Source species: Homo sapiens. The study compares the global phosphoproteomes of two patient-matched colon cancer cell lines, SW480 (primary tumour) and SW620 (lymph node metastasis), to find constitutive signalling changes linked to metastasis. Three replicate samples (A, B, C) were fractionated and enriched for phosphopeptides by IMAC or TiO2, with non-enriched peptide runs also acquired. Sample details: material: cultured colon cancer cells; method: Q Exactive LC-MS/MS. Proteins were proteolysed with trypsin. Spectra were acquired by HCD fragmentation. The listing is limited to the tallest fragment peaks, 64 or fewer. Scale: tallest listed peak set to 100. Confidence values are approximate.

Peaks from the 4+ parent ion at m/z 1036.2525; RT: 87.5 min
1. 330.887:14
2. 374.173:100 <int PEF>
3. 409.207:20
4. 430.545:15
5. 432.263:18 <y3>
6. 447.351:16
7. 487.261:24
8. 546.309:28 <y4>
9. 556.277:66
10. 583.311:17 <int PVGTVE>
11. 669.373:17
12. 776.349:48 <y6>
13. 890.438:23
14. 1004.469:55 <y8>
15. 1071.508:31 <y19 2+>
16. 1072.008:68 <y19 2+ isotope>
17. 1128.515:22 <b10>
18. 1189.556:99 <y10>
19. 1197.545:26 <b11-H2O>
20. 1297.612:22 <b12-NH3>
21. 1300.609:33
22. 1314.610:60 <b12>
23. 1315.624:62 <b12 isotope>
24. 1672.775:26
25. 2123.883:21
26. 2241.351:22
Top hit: DLDQDGDKQLSVPEFISLPVGTVENQQGQDIDDNWVK
Chance of being right: 0.60
Not ruled out: none found
Neutral mass: 4140.981 Da